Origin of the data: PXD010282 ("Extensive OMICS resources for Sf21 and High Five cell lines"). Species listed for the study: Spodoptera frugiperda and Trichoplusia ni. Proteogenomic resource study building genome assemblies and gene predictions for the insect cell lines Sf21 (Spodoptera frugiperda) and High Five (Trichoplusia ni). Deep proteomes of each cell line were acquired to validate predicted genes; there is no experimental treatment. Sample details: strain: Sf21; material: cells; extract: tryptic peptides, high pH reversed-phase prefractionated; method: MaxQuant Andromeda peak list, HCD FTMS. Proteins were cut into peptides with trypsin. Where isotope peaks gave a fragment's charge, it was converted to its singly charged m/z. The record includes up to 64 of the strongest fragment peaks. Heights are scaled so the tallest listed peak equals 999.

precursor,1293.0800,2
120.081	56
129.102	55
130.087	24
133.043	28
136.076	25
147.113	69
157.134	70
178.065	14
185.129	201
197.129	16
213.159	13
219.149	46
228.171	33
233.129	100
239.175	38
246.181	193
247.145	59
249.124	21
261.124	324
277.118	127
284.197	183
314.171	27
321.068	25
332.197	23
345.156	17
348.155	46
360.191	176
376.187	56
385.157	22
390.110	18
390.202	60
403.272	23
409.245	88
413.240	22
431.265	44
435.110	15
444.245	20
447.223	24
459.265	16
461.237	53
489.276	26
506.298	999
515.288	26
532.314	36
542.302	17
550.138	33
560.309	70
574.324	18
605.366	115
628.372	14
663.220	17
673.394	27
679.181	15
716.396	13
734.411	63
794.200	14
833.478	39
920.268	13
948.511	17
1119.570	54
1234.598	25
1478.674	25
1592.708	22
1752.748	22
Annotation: 147.113 (y1) | 246.181 (y2) | 409.245 (y3) | 506.298 (y4) | 605.366 (y5) | 734.411 (y6) | 833.478 (y7) | 948.511 (y8) | 1119.570 (y10) | 1234.598 (y11) | 1478.674 (y13) | 1592.708 (y14) | 1752.748 (y15) | 185.129 (b2) | 284.197 (b3) | 431.265 (b4) | 560.309 (b5) | 673.394 (b6) | 129.102 (y1-H2O) | 130.087 (y1-NH3) | 228.171 (y2-H2O) | 489.276 (y4-NH3) | 716.396 (y6-H2O) | 542.302 (b5-H2O) | 157.134 (a2) | 403.272 (a4) | 532.314 (a5) | 197.129 (internal VP) | 213.159 (internal LV) | 219.149 (internal VF-CO) | 233.129 (internal PY-CO) | 247.145 (internal VF) | 249.124 (internal FE-CO) | 261.124 (internal PY) | 277.118 (internal FE) | 321.068 (internal C[Carbamidomethyl]C[Carbamidomethyl]) | 360.191 (internal VPY) | 376.187 (internal VFE) | 390.110 (internal C[Carbamidomethyl]ND) | 390.202 (internal FEL) | 435.110 (internal C[Carbamidomethyl]C[Carbamidomethyl]N) | 550.138 (internal C[Carbamidomethyl]C[Carbamidomethyl]ND) | 120.081 (imm. F) | 133.043 (imm. C(cam)) | 136.076 (imm. Y)
Matches:
  ALVFELC[Carbamidomethyl]C[Carbamidomethyl]NDEDGNDVEVPYVK (confident, 99%)
Molecular formula: C111H169N27O40S2
Monoisotopic mass: 2584.1462 Da
Backbone bonds with an ion: 18 of 21
Observed mass: 2584.145 Da